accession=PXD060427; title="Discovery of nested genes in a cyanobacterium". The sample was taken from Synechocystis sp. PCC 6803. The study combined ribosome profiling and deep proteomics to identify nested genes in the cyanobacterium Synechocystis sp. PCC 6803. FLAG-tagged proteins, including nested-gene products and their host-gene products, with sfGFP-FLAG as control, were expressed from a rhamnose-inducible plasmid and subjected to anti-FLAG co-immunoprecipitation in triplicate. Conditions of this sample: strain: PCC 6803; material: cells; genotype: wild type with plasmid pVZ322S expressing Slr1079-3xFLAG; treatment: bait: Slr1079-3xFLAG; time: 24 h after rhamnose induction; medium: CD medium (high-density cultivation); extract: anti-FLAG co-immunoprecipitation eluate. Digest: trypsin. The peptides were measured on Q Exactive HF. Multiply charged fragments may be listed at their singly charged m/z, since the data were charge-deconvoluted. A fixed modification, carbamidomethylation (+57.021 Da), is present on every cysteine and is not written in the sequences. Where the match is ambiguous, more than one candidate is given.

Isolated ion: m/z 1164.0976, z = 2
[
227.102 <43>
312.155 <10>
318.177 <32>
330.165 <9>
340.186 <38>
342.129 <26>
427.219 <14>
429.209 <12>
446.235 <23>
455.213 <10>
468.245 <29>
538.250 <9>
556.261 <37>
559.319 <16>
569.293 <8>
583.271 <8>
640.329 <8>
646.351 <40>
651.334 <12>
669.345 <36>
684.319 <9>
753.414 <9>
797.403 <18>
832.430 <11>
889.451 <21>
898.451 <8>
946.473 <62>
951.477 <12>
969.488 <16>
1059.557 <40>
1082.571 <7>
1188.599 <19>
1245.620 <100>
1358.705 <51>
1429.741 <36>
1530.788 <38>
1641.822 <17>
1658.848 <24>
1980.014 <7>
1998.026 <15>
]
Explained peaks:
227.102	internal PE
312.155	b3-H2O
318.177	y3
330.165	b3
340.186	internal PEI
342.129	internal DPE
427.219	b4
429.209	y4-NH3
446.235	y4
455.213	internal DPEI
468.245	internal PEIQ
538.250	b5-H2O
556.261	b5
559.319	y5
569.293	internal PEIQT
640.329	internal PEIQTA
646.351	y6
651.334	b6-H2O
669.345	b6
797.403	b7
832.430	y7
889.451	y8
898.451	b8
946.473	y9
951.477	b9-H2O
969.488	b9
1059.557	y10
1082.571	b10
1188.599	y11
1245.620	y12
1358.705	y13
1429.741	y14
1530.788	y15
1641.822	y16-NH3
1658.848	y16
1980.014	y19-H2O
1998.026	y19
Peptide call: LTDPEIQTALGELGGWSLQGNK 99%
Modifications: none
Theoretical neutral mass: 2326.1805 Da
Precursor mass error: +0.1 ppm
Explained intensity: 97%
Neutral mass: 2326.181 Da
Order taken from the database: L1-D3, G20-K22